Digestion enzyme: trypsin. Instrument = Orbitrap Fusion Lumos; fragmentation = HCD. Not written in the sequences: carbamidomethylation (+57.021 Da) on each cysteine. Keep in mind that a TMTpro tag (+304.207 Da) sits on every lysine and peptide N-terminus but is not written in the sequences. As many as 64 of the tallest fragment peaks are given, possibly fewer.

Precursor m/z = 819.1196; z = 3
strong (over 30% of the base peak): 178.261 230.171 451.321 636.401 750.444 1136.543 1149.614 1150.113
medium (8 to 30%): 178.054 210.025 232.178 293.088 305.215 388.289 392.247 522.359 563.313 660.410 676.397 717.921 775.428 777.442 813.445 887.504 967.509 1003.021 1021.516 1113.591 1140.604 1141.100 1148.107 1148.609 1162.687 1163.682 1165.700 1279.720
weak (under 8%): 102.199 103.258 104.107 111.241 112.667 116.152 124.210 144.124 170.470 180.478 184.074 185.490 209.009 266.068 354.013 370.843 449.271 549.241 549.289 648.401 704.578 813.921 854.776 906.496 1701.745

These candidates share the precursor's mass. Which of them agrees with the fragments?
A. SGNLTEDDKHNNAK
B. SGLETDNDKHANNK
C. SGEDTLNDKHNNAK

A
b and y ions matched: 18 for A, 10 for B and 13 for C.

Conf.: 0.99
Peak labels:
451.321  y1
522.359  y2
636.401  y3
750.444  y4
887.504  y5
660.410  y6²⁺
717.921  y7²⁺
775.428  y8²⁺
392.247  b1
449.271  b2
563.313  b3
676.397  b4
777.442  b5
906.496  b6
1021.516  b7
1136.543  b8
967.509  b12²⁺
1003.021  b13²⁺
648.401  a4
813.445  precursor-NH3³⁺
305.215  intact tag